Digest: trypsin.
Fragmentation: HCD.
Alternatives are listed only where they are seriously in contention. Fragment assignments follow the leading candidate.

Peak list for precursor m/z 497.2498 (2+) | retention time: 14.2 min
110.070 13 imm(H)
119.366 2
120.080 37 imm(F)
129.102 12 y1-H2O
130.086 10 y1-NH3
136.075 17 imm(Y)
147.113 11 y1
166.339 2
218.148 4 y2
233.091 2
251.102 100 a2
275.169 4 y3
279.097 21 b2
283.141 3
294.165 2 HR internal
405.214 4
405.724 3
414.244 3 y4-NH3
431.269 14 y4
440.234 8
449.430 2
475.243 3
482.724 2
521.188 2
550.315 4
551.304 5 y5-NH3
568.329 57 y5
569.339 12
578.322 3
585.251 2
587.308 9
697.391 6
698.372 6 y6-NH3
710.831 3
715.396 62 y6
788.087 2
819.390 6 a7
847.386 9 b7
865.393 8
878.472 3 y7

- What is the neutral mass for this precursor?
  M = (m/z − 1.00728) × 2 = 992.485 Da.

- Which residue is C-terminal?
  The residue is lysine (K).

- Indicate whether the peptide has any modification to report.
  None to report.

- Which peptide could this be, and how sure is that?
  1. DYFHRGAK | 99%

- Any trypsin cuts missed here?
  It contains 1, located after R5.

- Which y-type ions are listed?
  y1, y2, y3, y4, y5, y6 and y7.

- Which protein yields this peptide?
  Glycine amidinotransferase, mitochondrial (GATM, P50440), residues 202 to 209.

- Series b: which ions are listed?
  b2 and b7.